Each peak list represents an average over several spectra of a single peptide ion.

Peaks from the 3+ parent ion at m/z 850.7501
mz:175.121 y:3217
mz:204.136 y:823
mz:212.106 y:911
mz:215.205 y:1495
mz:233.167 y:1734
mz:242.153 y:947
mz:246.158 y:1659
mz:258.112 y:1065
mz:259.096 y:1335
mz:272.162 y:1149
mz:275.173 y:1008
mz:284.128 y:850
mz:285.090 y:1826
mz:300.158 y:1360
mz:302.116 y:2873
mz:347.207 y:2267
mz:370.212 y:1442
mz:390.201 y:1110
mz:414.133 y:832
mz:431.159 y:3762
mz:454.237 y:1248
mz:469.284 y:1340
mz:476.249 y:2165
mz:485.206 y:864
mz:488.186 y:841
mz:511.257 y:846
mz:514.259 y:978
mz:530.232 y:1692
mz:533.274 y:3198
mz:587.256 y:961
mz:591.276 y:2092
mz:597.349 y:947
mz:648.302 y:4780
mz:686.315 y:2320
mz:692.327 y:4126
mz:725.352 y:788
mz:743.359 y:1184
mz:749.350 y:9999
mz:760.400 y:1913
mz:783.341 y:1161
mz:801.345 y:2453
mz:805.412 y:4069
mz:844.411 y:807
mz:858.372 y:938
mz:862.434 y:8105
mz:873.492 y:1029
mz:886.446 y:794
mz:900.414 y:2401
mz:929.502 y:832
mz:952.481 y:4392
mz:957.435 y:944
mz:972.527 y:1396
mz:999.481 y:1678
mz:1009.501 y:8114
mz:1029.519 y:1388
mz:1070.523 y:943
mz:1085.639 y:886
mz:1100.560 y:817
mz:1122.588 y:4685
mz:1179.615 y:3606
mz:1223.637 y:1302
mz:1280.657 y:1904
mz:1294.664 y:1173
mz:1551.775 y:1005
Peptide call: WDEVGVDVVAEATGLFLTDE[Carbamidomethyl]TAR
Reliability: 45%
Alternatives: WDEVGVDVVAEATGLFLTD[Carbamidomethyl]ETAR - 35%; WDEVGVDVVAE[Carbamidomethyl]ATGLFLTDETAR - 15%
Fragment matches (first sequence): 175.12 y1, 246.16 y2, 272.16 internal TGL, 300.16 internal VAE, 302.12 b2, 347.21 y3, 431.16 b3, 530.23 b4, 533.27 y4, 587.26 b5, 648.30 y5, 686.32 b6, 749.35 y6, 783.34 b7-H2O, 801.35 b7, 844.41 y7-H2O, 862.43 y7, 900.41 b8, 999.48 b9, 1009.50 y8, 1070.52 b10, 1122.59 y9, 1179.62 y10, 1280.66 y11, 1551.78 y14

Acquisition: Material from Escherichia coli was analysed. Fragmentation by HCD.